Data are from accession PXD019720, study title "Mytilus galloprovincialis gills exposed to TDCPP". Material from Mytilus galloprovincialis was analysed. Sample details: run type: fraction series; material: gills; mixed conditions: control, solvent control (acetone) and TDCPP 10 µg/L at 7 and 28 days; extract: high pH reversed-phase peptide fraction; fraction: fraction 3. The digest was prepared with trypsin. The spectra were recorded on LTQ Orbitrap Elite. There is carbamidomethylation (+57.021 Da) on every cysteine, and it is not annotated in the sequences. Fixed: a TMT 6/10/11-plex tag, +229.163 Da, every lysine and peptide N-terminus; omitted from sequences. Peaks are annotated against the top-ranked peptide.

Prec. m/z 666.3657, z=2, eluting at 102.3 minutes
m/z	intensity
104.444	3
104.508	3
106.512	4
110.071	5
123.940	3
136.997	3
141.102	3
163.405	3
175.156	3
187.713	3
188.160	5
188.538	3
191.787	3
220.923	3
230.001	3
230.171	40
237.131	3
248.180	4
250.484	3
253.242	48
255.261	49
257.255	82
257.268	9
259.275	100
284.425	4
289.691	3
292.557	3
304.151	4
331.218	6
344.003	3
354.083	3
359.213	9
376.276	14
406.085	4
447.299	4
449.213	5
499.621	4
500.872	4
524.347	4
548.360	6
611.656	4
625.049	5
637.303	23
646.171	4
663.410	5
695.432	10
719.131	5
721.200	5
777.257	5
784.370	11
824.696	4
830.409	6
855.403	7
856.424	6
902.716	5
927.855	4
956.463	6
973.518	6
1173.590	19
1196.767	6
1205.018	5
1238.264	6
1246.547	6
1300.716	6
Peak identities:
mz,ion
376.276,y1
548.360,y3
695.432,y4
973.518,y6
359.213,b1
637.303,b3
784.370,b4
855.403,b5
956.463,b6
331.218,a1
230.171,intact tag
Sequences that fit:
#1 EYN(deam)FATK [0.95]
Modifications: deamidation on N3
Calculated monoisotopic mass: 1330.7175 Da
Intensity explained: 22%
Cleavages seen: 5 of 6
Protein match: Tyrosine-protein kinase ephrin type A/B receptor-like domain-containing protein (MGAL_10B024072, A0A8B6FCM7)
Species: Mytilus galloprovincialis
Observed mass: 1330.717 Da